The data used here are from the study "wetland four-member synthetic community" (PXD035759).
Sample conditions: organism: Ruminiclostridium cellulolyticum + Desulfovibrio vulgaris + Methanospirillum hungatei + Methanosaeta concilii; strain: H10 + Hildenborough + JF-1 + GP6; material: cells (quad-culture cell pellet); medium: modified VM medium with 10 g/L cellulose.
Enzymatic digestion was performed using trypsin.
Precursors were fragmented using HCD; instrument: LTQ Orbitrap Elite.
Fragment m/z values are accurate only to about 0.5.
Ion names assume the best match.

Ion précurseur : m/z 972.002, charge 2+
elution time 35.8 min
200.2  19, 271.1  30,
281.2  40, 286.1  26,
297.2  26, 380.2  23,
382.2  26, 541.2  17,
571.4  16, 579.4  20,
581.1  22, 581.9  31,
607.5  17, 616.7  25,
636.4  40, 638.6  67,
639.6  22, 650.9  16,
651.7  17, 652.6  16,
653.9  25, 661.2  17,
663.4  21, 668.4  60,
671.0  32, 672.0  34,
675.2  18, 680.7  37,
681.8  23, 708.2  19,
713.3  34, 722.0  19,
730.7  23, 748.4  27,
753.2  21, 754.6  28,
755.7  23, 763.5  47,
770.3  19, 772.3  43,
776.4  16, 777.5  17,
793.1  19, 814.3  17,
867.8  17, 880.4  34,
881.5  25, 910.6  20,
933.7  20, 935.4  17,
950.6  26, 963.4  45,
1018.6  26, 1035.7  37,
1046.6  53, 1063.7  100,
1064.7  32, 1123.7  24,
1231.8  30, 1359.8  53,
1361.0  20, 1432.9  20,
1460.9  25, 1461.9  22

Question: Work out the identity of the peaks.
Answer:
200.2,b2
271.1,b3
281.2,y2
382.2,y3 or b5-NH3
668.4,b7
680.7,b15++
748.4,b8-NH3
880.4,y9
950.6,b10
963.4,p-H2O++
1046.6,b11-NH3
1063.7,b11
1064.7,b11 isotope
1231.8,b13
1359.8,b15
1361.0,b15 isotope
1460.9,b16
1461.9,b16 isotope

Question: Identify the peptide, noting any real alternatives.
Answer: QAAAGLRPANLPAGATTTFD
Confidence: firm, 99%

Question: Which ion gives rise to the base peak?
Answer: The ion b11 accounts for m/z 1063.7: the first 11 residues (QAAAGLRPANL), charge 1+.

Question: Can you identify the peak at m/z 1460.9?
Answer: m/z 1460.9 corresponds to b16, i.e. the first 16 residues (QAAAGLRPANLPAGAT), charge 1+.

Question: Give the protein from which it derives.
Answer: Porin (DVU_0799, Q72DY0, Nitratidesulfovibrio vulgaris), residues 226 to 245.